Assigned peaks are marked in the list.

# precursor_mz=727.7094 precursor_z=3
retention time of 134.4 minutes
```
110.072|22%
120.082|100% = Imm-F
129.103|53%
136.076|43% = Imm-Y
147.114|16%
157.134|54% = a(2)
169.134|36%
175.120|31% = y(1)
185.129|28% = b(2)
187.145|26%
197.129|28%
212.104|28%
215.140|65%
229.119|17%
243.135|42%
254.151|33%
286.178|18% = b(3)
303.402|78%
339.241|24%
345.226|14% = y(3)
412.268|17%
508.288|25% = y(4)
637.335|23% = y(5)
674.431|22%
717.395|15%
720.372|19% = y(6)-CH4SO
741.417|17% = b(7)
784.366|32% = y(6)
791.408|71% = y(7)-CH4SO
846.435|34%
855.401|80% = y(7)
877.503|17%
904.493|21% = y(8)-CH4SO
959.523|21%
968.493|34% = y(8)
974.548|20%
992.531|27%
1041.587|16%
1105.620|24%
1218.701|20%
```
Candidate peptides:
#1 ALTLDNINPNFIAM[Oxidation]EYAVR, 99%
Modifications: oxidation on M14
Chemical formula: C97H153N25O30S
Precursor error: +5.9 ppm
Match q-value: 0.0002
Precursor neutral mass: 2180.106 Da
Residues whose order the peaks leave open: A1-L2, L4-I7, N8-F11, A17-V18

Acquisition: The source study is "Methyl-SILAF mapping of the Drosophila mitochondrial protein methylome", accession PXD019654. Biological source: Drosophila melanogaster. The proteins underwent trypsin digestion. Fragmentation by HCD.